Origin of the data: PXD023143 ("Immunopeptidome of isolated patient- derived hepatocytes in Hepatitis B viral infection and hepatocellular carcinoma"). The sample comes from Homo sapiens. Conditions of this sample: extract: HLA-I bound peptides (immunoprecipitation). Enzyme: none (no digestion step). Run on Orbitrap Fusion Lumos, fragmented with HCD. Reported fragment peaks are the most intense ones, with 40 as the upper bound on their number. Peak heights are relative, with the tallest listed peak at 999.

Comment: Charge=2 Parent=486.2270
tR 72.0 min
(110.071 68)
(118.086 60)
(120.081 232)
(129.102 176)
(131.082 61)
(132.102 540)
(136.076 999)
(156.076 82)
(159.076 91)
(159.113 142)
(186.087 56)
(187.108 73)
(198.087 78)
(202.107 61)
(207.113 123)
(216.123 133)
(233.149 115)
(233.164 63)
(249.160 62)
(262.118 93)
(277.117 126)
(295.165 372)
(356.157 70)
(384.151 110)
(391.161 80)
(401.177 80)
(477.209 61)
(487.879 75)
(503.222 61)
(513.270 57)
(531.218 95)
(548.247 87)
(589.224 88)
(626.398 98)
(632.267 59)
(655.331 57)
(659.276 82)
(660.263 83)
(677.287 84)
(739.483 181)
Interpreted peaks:
132.102,y(1) +I
295.165,y(2) +Y
159.076,b(2) +AS
401.177,b(5) +GAN
548.247,b(6) +F
677.287,b(7) +E
198.087,b(3)-H2O
384.151,b(5)-NH3
531.218,b(6)-NH3
659.276,b(7)-H2O
660.263,b(7)-NH3
131.082,a(2)
186.087,int AN
262.118,int NF
277.117,int FE
391.161,int NFE
120.081,immonium F
136.076,immonium Y
Candidate: ASGANFEYI
Posterior probability: 99%
Alternative assignments: none in contention
Modifications: none; Calculated mass: 970.4396 Da; Matched intensity: 63%; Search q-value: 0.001; Precursor neutral mass: 970.439 Da; Residues whose order the peaks leave open: A1-S2, G3-N5